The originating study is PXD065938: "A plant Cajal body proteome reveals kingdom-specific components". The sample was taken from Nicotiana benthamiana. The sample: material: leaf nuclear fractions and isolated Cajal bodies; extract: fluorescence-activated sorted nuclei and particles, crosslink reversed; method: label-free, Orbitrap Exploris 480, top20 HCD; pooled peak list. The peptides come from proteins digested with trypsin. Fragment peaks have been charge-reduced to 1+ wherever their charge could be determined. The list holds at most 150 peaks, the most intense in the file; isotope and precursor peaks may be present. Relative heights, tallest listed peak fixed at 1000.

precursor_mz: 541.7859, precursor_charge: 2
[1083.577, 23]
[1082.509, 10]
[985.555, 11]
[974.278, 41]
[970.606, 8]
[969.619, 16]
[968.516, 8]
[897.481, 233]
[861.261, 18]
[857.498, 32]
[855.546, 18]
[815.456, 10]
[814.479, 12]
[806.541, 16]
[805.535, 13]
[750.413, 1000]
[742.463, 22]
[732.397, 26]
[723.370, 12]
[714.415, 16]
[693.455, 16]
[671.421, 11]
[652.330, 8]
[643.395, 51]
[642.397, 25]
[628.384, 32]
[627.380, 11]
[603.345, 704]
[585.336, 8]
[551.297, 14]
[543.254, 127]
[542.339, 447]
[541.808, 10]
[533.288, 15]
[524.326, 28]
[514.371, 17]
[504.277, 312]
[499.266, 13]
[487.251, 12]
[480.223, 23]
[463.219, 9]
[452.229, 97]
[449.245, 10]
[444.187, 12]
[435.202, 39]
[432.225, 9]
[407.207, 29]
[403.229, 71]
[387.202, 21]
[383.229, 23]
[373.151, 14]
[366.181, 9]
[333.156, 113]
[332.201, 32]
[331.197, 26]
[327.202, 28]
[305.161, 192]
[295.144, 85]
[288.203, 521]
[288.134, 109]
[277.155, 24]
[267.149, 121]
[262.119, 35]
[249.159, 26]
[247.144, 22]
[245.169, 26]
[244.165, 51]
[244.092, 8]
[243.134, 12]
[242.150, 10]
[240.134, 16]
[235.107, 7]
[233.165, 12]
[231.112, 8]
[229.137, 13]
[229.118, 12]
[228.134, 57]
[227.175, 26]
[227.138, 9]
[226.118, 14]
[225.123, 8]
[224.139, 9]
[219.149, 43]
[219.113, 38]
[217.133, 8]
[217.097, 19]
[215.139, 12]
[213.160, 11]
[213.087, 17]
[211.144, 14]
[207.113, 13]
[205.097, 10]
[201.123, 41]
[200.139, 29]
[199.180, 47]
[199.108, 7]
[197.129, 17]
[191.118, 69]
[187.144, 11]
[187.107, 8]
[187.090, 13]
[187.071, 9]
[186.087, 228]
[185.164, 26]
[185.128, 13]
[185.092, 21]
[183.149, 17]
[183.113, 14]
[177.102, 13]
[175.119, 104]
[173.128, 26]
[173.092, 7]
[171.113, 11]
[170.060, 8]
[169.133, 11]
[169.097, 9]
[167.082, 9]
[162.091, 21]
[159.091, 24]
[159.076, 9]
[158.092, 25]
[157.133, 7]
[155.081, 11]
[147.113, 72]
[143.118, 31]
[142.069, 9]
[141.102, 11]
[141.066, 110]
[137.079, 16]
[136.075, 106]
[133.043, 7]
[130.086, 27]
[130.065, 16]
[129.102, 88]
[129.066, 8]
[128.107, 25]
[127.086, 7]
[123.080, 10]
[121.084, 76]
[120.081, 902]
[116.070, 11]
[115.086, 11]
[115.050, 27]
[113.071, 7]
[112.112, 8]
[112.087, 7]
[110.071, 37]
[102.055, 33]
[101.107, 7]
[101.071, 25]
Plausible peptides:
  GGAFFVTDLR, confident
Monoisotopic mass: 1081.5556 Da
Precursor mass error: +1.5 ppm
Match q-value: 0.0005
Neutral mass: 1081.557 Da
Matched peaks: y1 at 175.119, y2 at 288.203, y3 at 403.229, y4 at 504.277, y5 at 603.345, y6 at 750.413, y7 at 897.481, y7^2 at 449.245, y8 at 968.516, b2 at 115.050, b3 at 186.087, b4 at 333.156, b5 at 480.223, y4-NH3 at 487.251, y5-H2O at 585.336, y6-H2O at 732.397, a3 at 158.092, a4 at 305.161, a5 at 452.229, GA-CO internal at 101.071, GA internal at 129.066, VT-CO internal at 173.128, VT-H2O internal at 183.113, AF-CO internal at 191.118, VT internal at 201.123, AF internal at 219.113, FV-CO internal at 219.149, DL internal at 229.118, FV internal at 247.144, FF-CO internal at 267.149, FF internal at 295.144, AFF internal at 366.181, FVTD internal at 463.219, imm R-NH3 at 112.087, imm F at 120.081, imm F+i at 121.084, b3+i at 187.090